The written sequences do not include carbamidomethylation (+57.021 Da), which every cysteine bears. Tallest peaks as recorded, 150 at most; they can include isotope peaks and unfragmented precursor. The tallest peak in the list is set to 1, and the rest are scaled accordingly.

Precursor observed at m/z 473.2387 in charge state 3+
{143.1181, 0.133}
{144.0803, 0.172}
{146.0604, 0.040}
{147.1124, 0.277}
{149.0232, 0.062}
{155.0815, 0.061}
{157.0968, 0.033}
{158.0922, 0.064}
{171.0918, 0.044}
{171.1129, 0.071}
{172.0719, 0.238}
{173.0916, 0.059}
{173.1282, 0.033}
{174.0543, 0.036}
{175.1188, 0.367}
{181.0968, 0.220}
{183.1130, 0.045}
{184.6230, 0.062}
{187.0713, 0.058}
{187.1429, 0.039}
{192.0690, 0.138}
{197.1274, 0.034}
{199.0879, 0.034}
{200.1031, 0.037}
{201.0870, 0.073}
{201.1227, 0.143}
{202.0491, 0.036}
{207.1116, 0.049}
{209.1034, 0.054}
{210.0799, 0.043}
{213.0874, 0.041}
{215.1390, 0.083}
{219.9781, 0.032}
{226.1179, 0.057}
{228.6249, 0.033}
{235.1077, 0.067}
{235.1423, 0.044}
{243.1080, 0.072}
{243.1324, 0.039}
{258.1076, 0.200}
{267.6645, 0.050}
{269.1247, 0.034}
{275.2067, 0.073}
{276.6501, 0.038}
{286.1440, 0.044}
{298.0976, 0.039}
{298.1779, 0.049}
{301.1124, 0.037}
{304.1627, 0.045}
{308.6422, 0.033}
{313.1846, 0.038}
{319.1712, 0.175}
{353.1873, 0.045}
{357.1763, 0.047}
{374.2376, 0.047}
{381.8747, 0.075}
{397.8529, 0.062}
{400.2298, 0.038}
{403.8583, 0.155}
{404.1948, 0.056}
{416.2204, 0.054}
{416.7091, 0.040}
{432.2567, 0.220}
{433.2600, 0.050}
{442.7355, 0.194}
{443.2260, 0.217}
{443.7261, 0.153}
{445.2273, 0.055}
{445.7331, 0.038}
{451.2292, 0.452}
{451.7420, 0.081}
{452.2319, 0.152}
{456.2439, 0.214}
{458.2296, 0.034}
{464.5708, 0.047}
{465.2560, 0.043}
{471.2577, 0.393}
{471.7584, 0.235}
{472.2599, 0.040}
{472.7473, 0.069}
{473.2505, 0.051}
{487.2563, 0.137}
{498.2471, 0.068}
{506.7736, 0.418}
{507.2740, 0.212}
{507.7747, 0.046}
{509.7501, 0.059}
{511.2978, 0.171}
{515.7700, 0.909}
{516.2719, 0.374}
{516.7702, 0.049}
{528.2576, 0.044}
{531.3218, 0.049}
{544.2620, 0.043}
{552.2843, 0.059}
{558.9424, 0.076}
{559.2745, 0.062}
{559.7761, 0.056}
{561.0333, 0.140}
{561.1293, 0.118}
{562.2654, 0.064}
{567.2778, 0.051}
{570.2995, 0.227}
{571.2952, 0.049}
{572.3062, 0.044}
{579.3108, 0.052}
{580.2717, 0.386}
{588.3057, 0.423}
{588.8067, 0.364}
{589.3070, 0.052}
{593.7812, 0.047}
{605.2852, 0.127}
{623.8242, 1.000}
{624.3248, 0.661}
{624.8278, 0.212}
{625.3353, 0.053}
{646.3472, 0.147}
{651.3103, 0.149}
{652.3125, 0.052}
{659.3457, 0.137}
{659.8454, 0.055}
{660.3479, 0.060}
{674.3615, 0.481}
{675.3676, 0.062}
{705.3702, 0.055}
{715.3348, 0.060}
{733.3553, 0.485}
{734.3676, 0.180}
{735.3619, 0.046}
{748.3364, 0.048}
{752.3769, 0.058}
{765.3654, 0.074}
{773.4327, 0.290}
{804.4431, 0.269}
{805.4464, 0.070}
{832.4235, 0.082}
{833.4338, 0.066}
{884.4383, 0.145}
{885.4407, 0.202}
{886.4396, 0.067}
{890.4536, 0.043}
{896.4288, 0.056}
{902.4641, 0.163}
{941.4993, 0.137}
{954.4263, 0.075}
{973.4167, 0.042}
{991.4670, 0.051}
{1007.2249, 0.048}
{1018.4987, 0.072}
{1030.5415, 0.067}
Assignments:
* 147.1124 = y1
* 172.0719 = b2
* 243.1080 = b3
* 275.2067 = y2
* 416.2204 = y11³⁺
* 471.2577 = y8²⁺
* 471.7584 = y8²⁺ iso1
* 472.2599 = y8²⁺ iso2
* 506.7736 = y9²⁺
* 507.2740 = y9²⁺ iso1
* 507.7747 = y9²⁺ iso2
* 588.3057 = y10²⁺
* 588.8067 = y10²⁺ iso1
* 589.3070 = y10²⁺ iso2
* 623.8242 = y11²⁺
* 624.3248 = y11²⁺ iso1
* 624.8278 = y11²⁺ iso2
* 625.3353 = y11²⁺ iso3
* 659.3457 = y12²⁺
* 659.8454 = y12²⁺ iso1
* 660.3479 = y12²⁺ iso2
* 804.4431 = y7
* 805.4464 = y7 iso1
* 941.4993 = y8
Proposed peptides:
1. [Carbamyl]-GAAYAHAEESIKK (0.99)
Modified residues: carbamylation on the N-terminus
Formula: C61H96N18O21
Mass error: -3.9 ppm
Intensity explained: 30%
Bond coverage: 8 of 12
Protein: 2-hydroxyacyl-CoA lyase 1 (HACL1, Q9UJ83)
Residues: 223-235
Observed mass: 1416.694 Da
Order not fixed by the main ion series: A7-I11

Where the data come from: The sample was obtained from Homo sapiens. Sample details: strain: NB4; material: cells; medium: RPMI-1640; method: label-free nanoLC-MS/MS, Q Exactive, Top10 HCD. The protease here was trypsin. The method of fragmentation was HCD.